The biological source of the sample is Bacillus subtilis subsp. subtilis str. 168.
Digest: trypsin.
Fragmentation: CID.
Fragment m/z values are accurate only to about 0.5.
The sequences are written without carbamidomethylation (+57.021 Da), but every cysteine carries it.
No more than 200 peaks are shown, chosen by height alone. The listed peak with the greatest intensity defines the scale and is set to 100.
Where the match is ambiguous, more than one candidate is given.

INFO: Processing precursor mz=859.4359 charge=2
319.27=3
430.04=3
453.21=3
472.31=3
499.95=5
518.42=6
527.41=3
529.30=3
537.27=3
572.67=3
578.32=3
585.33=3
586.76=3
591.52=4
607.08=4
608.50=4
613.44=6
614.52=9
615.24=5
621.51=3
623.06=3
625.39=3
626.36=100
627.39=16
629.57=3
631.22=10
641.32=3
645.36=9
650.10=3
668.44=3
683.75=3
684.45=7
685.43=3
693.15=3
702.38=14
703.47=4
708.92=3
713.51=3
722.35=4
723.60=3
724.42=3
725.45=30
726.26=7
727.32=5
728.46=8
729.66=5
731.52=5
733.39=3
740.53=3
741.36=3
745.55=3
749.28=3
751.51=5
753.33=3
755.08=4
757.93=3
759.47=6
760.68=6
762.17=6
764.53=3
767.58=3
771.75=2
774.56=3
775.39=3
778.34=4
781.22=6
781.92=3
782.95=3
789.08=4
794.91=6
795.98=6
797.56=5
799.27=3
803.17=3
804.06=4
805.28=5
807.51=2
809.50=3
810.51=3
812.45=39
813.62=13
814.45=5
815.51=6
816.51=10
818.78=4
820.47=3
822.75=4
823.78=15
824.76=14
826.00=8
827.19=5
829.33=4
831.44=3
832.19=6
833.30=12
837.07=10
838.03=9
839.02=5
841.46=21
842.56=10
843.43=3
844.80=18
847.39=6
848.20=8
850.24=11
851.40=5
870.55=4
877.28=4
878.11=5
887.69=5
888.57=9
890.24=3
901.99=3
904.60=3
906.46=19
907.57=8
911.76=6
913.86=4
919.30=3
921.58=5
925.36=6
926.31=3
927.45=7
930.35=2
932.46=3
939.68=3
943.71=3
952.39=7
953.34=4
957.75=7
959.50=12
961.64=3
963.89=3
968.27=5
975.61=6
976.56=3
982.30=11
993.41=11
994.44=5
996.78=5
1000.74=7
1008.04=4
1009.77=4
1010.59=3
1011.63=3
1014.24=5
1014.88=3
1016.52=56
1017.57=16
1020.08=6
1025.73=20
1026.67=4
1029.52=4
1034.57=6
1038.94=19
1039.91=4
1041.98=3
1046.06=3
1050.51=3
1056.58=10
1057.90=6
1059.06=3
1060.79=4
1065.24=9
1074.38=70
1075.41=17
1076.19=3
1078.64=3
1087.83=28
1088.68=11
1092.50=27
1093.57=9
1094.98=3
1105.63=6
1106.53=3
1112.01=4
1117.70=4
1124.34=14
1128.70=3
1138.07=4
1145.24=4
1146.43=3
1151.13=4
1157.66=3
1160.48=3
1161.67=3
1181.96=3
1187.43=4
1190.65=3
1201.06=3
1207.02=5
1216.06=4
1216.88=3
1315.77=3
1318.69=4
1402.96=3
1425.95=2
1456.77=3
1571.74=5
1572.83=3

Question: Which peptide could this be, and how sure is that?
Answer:
  SEVSDLAGFSVPEGPVK	0.99

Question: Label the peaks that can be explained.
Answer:
626.36  y_6
1074.38  b_11-H2O
1016.52  y_10
812.45  y_8
725.45  y_7
1092.50  b_11
906.46  b_9
1075.41  b_11-H2O M+1
627.39  y_6 M+1
1017.57  y_10 M+1
702.38  b_7
813.62  y_8 M+1
959.50  y_9
993.41  b_10
850.24  prec-H2O++
631.22  b_6
1093.57  b_11 M+1
907.57  b_9 M+1
726.26  y_7 M+1
994.44  b_10 M+1
1571.74  b_16
703.47  b_7 M+1
1318.69  b_13
1315.77  y_13
529.30  y_5
741.36  b_8-H2O
1572.83  b_16 M+1

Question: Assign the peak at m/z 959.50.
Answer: m/z: 959.50 | Ion: y_9 | Description: the last 9 residues (FSVPEGPVK), charge 1+

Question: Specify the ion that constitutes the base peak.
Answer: Peak m/z 626.36 -> y_6: the last 6 residues (PEGPVK), charge 1+.